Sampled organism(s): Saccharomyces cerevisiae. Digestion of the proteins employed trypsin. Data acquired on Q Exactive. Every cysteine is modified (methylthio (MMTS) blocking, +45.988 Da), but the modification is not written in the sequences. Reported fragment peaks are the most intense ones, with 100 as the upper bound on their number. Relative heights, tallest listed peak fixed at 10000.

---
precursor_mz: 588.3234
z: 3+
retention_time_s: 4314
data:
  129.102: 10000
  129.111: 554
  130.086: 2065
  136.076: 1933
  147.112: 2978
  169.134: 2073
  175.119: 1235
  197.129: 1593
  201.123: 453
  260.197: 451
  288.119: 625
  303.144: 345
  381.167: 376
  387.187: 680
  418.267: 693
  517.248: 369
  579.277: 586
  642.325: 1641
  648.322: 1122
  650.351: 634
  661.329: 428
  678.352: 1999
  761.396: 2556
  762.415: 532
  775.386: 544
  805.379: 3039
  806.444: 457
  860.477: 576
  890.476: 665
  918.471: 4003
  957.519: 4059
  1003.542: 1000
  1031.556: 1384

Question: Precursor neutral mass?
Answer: Multiplying (m/z − 1.00728) by 3 gives a neutral mass of 1761.948 Da.

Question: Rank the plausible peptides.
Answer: KYDTAVKPVIDDATVK (0.99)

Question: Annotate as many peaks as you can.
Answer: 147.11 = y1, 418.27 = y4, 648.32 = y6, 761.40 = y7, 860.48 = y8, 957.52 = y9, 579.28 = b5, 678.35 = b6, 806.44 = b7, 129.10 = y1-H2O, 130.09 = y1-NH3, 201.12 = y4-NH3++, 661.33 = b6-NH3, 650.35 = a6, 288.12 = int DTA, 387.19 = int DTAV, 136.08 = imm Y

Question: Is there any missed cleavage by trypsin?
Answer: Yes; the enzyme missed 1, after K1.

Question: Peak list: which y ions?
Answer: y1, y4, y6, y7, y8 and y9.

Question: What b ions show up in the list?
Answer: b5, b6 and b7.